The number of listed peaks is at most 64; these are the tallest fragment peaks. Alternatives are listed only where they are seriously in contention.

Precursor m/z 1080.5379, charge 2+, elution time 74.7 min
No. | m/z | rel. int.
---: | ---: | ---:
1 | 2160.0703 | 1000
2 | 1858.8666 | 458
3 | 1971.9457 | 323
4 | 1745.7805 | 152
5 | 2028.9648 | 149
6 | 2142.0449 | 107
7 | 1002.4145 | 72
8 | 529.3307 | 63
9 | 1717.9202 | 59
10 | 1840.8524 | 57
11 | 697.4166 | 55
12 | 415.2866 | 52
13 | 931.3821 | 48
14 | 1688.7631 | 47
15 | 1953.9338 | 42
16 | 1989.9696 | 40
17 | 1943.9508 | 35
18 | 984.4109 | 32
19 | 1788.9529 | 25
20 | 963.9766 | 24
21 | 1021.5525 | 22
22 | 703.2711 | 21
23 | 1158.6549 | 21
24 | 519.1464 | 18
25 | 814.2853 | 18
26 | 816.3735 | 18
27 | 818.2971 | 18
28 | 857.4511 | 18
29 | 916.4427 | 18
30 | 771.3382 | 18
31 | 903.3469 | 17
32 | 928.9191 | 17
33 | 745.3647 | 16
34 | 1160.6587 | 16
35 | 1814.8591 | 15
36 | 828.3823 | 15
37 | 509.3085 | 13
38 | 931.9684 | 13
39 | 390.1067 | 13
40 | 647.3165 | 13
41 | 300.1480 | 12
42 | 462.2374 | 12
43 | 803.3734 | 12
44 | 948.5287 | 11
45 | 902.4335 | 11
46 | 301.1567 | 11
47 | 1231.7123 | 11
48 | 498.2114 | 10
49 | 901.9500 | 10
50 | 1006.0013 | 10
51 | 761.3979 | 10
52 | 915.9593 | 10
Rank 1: AVEEC(+57.02)NDLAPLHNPANLIGI
Confidence: 0.99
PTMs: carbamidomethylation on C5 | Chemical formula: C93H150N26O31S | Calculated monoisotopic mass: 2159.0681 Da | Matched intensity: 82% | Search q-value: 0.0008 | Observed mass: 2159.061 Da
Ions assigned:
300.1480 b3
390.1067 C(+57.02)ND internal
415.2866 y4
509.3085 PANLI internal
519.1464 EC(+57.02)ND internal
529.3307 y5
697.4166 y7
703.2711 b6
816.3735 b15^2
818.2971 b7
931.3821 b8
948.5287 y9
984.4109 b9-18
1002.4145 b9
1158.6549 y11
1745.7805 b16
1840.8524 b17-18
1858.8666 b17
1943.9508 a18
1953.9338 b18-18
1971.9457 b18
1989.9696 y18
2028.9648 b19
2160.0703 precursor

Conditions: The peptides come from proteins digested with trypsin.